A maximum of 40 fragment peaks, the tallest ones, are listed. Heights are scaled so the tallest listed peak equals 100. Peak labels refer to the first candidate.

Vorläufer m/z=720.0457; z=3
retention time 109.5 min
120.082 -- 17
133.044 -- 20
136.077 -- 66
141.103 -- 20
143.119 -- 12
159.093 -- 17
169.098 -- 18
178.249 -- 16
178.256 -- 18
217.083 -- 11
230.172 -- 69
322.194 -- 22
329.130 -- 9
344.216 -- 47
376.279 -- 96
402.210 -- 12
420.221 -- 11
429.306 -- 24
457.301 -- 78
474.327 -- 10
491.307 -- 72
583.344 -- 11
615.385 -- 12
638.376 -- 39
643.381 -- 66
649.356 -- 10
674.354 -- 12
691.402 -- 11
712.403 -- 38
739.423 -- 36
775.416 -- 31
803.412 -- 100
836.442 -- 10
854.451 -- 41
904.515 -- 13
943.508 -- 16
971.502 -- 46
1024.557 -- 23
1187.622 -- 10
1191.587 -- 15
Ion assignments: b4 = 803.412, y1 = 376.279, b2 = 457.301, y2 = 491.307, tag ion = 230.172, b3 = 643.381, immonium Y = 136.077, b1 = 344.216, b6 = 971.502, y5 = 854.451, y3 = 638.376, y4 = 739.423, a4 = 775.416, a2 = 429.306, y7 = 1024.557, immonium C(cam) = 133.044, PA-CO internal = 141.103, PA internal = 169.098, immonium F = 120.082, immonium W = 159.093, a6 = 943.508, b8 = 1191.587, a3 = 615.385, DT internal = 217.083, y5-H2O = 836.442, y8 = 1187.622, C[Carbamidomethyl]PA internal = 329.130
Leading candidate: [TMT6plex]-NIWC[Carbamidomethyl]PAYGLDTFDK[TMT6plex]
Posterior probability: 99%
Runners-up: none in contention
PTMs: a TMT 6/10/11-plex tag on the N-terminus, carbamidomethylation on C4 and a TMT 6/10/11-plex tag on K14
Chemical formula: C94[13C]8H150N20[15N]2O27S
Bonds covered: 12 of 13
Source protein: DUF1156 domain-containing protein (Dhaf_0638, B8FV57)
Location: 362-375
Protein's organism: Desulfitobacterium hafniense
Precursor neutral mass: 2157.115 Da

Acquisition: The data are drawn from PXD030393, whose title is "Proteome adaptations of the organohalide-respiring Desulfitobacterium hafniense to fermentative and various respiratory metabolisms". In terms of species, the sample is from Desulfitobacterium hafniense DCB-2. Sample details: strain: DCB-2; material: cells; extract: OFF-Gel peptide fraction; fraction: 02. Digested with trypsin. The spectra come from Orbitrap Fusion Lumos, and fragmentation was by HCD.